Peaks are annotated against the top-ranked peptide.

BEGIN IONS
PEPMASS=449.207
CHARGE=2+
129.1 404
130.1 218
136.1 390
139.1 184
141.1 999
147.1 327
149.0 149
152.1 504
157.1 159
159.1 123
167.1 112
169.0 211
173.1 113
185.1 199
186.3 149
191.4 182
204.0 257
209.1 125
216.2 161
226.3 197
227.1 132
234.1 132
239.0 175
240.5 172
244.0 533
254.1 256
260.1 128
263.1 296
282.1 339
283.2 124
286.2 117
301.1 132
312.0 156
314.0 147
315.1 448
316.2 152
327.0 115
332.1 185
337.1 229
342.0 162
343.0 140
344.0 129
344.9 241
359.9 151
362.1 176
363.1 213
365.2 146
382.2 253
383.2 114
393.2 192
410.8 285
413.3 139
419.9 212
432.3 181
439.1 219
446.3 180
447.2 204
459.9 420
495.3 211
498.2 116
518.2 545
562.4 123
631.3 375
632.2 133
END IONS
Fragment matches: 147.1 -> y(1) +K, 204.0 -> y(2) +G, 332.1 -> y(3) +Q, 447.2 -> y(4) +D, 518.2 -> y(5) +A, 631.3 -> y(6) +L, 129.1 -> y(1)-H2O, 169.0 -> b(2)-H3PO4, 282.1 -> b(3)-H3PO4, 362.1 -> b(3)-H2O, 239.0 -> a(2), 632.2 -> y(6) M+1
Peptide candidates:
1. S[Phospho]VLADQGK: very strong, 99%
Modifications: phosphorylation on S1; Elemental formula: C34H61N10O16P; Cleavages seen: 6 of 7; Species: Mus musculus; Order taken from the database: S1-V2

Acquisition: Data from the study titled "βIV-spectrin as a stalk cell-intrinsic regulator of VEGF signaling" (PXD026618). The sample is from Mus musculus. What were the spectra measured on? Orbitrap Fusion Lumos. Fragment masses are of low resolution, good to about 0.5 m/z.